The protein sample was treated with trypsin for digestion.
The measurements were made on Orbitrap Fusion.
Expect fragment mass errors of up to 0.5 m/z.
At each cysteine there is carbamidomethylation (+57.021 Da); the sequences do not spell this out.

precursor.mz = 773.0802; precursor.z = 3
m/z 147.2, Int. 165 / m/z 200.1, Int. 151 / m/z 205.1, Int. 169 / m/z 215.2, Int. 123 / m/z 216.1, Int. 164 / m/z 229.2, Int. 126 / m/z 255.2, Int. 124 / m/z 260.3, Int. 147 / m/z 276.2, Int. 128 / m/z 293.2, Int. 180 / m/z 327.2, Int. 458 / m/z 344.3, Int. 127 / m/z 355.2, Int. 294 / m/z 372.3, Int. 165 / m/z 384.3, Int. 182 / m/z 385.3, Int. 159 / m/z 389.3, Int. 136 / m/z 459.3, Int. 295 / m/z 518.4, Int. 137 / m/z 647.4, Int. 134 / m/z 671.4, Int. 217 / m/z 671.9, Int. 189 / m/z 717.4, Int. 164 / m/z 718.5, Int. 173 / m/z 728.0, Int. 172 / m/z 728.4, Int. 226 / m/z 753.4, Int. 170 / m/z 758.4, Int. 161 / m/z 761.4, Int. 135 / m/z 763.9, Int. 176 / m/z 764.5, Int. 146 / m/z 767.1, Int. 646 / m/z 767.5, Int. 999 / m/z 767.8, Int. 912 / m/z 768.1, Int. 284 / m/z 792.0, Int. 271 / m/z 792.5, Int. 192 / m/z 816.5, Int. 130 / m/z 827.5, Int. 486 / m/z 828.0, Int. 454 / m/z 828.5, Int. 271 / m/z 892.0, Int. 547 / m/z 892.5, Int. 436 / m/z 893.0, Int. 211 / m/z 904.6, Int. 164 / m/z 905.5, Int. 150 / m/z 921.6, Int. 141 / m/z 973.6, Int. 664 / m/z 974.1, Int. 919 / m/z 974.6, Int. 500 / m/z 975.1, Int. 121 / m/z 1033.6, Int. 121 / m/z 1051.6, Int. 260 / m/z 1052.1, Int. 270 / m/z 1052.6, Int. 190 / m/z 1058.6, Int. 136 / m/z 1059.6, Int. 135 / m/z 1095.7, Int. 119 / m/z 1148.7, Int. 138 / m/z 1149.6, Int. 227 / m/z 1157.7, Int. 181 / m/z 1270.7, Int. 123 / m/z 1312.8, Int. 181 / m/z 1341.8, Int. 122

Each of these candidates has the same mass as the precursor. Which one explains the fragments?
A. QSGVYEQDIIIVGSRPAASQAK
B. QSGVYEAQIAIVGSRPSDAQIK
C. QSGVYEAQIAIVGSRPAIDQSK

Best fit: B
Per candidate, the matched b and y ions number 11 for A, 18 for B and 16 for C.

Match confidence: very high, 99%
Peak annotations: 147.2: y1; 216.1: b2; 255.2: b3-18; 260.3: y2; 355.2: b4-17; 372.3: b4; 459.3: y4; 671.4: y13^2+; 717.4: b7-18; 728.4: y14^2+; 758.4: y7; 767.5: prec-18^3+; 792.0: y15^2+; 827.5: y16^2+; 892.0: y17^2+; 973.6: y18^2+; 1051.6: y20^2+; 1058.6: y10; 1157.7: y11; 1270.7: y12; 1341.8: y13